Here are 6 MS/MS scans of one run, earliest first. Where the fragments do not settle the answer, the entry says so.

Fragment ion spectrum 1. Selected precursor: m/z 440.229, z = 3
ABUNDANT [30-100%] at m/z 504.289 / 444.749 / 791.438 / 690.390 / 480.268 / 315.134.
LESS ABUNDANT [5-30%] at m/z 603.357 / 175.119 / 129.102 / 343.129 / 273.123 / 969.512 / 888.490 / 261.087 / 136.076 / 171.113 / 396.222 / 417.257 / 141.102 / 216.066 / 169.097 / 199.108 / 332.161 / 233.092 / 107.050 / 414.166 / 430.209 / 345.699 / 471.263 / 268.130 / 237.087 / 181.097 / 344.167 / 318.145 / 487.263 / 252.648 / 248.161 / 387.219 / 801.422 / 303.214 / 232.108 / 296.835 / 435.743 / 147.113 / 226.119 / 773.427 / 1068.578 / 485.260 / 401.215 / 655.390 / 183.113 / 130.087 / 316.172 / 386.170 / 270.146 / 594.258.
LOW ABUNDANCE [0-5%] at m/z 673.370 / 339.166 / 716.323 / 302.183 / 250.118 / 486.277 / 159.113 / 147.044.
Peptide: N(-17.03)YVAPTSVSNKR
Match confidence: likely, 75%
Other possibilities: other [unlikely, 25%]
Fragment assignments:
immonium Y	136.08
int AP-CO	141.10
int AP	169.10
int VA	171.11
y(1)	175.12
int PT-H2O	181.10
int PT	199.11
a(2)	233.09
y(4)++	252.65
b(2)	261.09
int APT	270.15
y(5)++	302.18
y(2)	303.21
a(3)	332.16
b(3)-NH3	343.13
y(6)++	345.70
y(7)-H2O++	387.22
y(7)++	396.22
b(4)-NH3	414.17
y(3)	417.26
y(8)-H2O++	435.74
y(8)++	444.75
y(9)-H2O++	471.26
y(9)++	480.27
y(4)-H2O	486.28
y(4)-NH3	487.26
y(4)	504.29
y(5)	603.36
y(6)-NH3	673.37
y(6)	690.39
b(7)	716.32
y(7)-H2O	773.43
y(7)	791.44
y(8)	888.49

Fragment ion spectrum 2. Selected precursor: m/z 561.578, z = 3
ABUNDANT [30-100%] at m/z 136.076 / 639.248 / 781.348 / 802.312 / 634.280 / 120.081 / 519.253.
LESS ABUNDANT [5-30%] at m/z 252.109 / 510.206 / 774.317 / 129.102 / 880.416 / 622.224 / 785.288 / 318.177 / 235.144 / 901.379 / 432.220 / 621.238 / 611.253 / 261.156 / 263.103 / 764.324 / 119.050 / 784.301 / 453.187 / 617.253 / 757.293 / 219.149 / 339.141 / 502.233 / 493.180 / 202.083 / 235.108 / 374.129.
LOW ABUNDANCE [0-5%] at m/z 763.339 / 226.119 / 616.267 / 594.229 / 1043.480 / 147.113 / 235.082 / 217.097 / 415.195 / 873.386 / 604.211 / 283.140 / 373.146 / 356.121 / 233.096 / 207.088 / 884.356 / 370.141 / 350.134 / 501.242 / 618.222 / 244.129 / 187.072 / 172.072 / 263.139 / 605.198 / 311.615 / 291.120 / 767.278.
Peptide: HNSNGEYVFDSNGNK isolated at M+1
Match confidence: confident, 99%
Elemental formula: C70H100N22O27 | Explained intensity: 92%
Fragment assignments:
immonium F	120.08
y(1)-H2O	129.10
immonium Y	136.08
y(1)	147.11
int NG	172.07
int GE	187.07
int NS	202.08
b(2)-NH3	235.08
int FD-CO	235.11
int YV-CO	235.14
y(2)-NH3	244.13
b(2)	252.11
y(2)	261.16
int FD	263.10
int YV	263.14
b(6)-NH3++	311.62
y(3)	318.18
b(3)	339.14
int GEY	350.13
int NSNG	373.15
int DSNG	374.13
y(4)-NH3	415.20
y(4)	432.22
b(4)	453.19
b(5)-NH3	493.18
y(5)-H2O	501.24
b(5)	510.21
y(5)	519.25
a(6)	611.25
y(6)-H2O	616.27
y(6)-NH3	617.25
b(6)-H2O	621.24
b(6)-NH3	622.22
y(6)	634.28
b(6)	639.25
y(7)-H2O	763.34
y(7)-NH3	764.32
a(7)	774.32
y(7)	781.35
b(7)-H2O	784.30
b(7)-NH3	785.29
b(7)	802.31
a(8)	873.39
y(8)	880.42
b(8)-NH3	884.36
b(8)	901.38
y(9)	1043.48

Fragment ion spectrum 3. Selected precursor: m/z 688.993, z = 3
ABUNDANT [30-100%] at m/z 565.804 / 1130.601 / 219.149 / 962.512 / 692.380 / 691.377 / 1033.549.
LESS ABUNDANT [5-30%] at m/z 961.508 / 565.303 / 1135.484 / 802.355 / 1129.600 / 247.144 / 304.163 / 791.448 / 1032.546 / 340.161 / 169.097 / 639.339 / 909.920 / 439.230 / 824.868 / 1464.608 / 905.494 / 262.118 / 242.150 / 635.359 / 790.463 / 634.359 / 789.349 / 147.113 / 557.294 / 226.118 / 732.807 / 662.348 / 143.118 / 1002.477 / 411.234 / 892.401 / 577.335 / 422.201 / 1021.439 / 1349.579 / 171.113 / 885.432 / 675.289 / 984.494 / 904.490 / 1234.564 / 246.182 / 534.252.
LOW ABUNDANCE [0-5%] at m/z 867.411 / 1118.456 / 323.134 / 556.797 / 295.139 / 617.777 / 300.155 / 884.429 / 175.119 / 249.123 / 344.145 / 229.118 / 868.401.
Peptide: FVGLALDDVNES(+27.99)DKTEER
Match confidence: probable, 90%
Elemental formula: C87H137N23O35 | Explained intensity: 25%
Fragment assignments:
y(1)	175.12
a(2)	219.15
int GLA	242.15
b(2)	247.14
int ALD	300.16
b(3)	304.16
int LDD	344.15
y(4)	534.25
y(10)++	617.78
y(5)	662.35
y(11)++	675.29
y(12)++	732.81
y(13)++	789.35
y(14)++	824.87
y(7)	892.40
y(16)++	909.92
y(8)	1021.44
y(9)-NH3	1118.46
y(9)	1135.48
y(10)	1234.56
y(11)	1349.58
y(12)	1464.61

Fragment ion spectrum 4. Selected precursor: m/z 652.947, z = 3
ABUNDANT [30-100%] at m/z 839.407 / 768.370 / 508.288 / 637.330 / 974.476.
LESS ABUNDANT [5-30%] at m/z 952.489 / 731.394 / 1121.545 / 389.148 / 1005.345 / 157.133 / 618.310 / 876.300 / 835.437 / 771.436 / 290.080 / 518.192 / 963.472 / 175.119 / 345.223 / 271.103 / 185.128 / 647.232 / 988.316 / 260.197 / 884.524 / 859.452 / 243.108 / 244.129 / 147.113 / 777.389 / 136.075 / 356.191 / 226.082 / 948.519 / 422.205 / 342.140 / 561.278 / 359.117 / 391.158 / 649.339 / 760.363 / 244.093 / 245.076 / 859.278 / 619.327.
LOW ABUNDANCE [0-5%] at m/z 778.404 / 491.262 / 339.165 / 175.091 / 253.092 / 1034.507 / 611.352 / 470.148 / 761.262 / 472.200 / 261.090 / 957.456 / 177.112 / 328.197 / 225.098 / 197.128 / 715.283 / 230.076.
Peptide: unknown

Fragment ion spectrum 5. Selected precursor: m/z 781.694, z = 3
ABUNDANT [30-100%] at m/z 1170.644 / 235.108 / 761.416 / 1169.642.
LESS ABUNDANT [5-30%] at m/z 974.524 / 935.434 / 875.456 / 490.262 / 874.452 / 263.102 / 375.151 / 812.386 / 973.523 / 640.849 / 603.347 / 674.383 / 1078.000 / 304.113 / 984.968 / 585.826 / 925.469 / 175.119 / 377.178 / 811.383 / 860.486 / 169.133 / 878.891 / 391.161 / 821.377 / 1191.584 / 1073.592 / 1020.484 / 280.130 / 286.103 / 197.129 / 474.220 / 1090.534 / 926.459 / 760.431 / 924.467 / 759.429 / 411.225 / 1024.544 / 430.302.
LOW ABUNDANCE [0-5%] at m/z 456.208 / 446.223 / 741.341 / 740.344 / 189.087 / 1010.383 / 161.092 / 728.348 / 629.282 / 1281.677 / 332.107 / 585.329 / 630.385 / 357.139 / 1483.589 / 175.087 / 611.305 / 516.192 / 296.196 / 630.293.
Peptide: TSDAVLDNWQTDDVSAILSDR and a sodium ion in place of a proton (+21.982 Da), position not fixed by the fragments
Match confidence: probable, 90%
Fragment assignments:
a(2)	161.09
y(1)	175.12
b(2)	189.09
b(3)-H2O	286.10
b(3)	304.11
int TDD	332.11
b(4)-H2O	357.14
b(4)	375.15
y(3)	377.18
a(5)	446.22
b(5)-H2O	456.21
b(5)	474.22
y(4)	490.26
y(5)	603.35
y(6)	674.38
y(7)	761.42
y(8)	860.49
y(15)++	878.89
y(16)++	935.43
y(17)++	984.97
y(18)++	1020.48
y(19)++	1078.00
y(10)	1090.53
y(11)	1191.58
b(13)	1483.59

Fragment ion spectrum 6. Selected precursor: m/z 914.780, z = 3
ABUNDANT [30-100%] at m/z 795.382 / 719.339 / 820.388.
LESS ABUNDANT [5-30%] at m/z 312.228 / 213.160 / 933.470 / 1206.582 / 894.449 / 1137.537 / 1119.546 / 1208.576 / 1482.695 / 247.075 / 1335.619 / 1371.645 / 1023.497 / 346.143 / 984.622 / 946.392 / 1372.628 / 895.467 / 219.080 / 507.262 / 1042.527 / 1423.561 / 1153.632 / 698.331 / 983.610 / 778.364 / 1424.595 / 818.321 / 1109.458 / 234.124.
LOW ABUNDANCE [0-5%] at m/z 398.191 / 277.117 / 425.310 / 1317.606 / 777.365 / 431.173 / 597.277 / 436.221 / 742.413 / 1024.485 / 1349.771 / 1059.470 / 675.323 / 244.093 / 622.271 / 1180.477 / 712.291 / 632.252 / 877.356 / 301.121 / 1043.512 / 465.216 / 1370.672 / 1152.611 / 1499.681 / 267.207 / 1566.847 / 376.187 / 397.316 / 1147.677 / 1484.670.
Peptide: IVVLPWM(+15.99)SNWQYANEVPTMQYR isolated at M+1
Match confidence: possible, 55%
Other possibilities: IVVLPW(+15.99)MSNWQYANEVPTMQYR isolated at M+1 [unlikely, 20%]; IVVLPWMSNW(+15.99)QYANEVPTMQYR isolated at M+1 [unlikely, 20%]
Same sequence; the site is what is uncertain.
Fragment assignments for the first candidate:
b(2)	213.16
int NE	244.09
b(3)	312.23
a(4)	397.32
y(6)++	398.19
b(4)	425.31
int PWM(+15.99)	431.17
y(4)	597.28
int PWM(+15.99)SN	632.25
y(5)	698.33
y(6)-H2O	777.37
y(6)-NH3	778.36
y(6)	795.38
y(7)	894.45
y(8)	1023.50
y(9)-H2O	1119.55
y(9)	1137.54
y(10)	1208.58
b(11)	1370.67
y(11)	1371.65
y(12)-NH3	1482.70
y(12)	1499.68

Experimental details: The sample under study is from Segatella baroniae B14. Sample details: strain: B14; material: cells; medium: M2-B. Protein digestion was performed with trypsin. Precursors were fragmented using HCD; instrument: Q Exactive HF.